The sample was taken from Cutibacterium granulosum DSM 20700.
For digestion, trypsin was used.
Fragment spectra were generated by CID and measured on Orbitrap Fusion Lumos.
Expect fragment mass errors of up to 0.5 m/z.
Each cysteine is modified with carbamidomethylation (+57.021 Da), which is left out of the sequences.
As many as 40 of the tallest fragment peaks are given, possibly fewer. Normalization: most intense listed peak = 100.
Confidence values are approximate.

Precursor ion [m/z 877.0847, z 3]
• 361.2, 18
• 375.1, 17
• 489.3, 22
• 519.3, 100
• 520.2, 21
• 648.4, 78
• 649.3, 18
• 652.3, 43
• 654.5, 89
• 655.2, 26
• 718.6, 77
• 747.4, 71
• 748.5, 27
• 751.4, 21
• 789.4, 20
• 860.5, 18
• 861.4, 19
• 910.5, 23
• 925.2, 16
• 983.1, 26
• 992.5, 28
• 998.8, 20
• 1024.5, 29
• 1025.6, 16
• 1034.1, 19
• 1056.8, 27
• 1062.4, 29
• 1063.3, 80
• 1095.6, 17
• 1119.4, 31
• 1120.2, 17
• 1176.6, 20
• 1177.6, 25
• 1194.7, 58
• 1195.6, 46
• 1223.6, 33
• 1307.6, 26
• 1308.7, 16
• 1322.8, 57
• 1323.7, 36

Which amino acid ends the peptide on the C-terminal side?
Residue: arginine (R).

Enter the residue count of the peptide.
25 residues in total.

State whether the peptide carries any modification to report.
None.

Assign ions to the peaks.
b5-NH3	489.3
y4	519.3
y4 M+1	520.2
y5	648.4
y5 M+1	649.3
y12++	654.5
y13++	718.6
y6	747.4
y6 M+1	748.5
y16++ or b18++	860.5
y7 or b9	910.5
y17++	925.2
y18++	998.8
y9 or b10	1024.5
y19++	1034.1
y20++	1062.4
b11	1095.6
y21++	1119.4
b12-H2O	1176.6
b12-NH3	1177.6
b12	1194.7
b12 M+1	1195.6
y12	1307.6
y12 M+1	1308.7
b13	1322.8
b13 M+1	1323.7

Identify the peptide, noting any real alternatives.
SASFIGAFENAVKPADGGYVEPSCR
Confidence in the match: 99%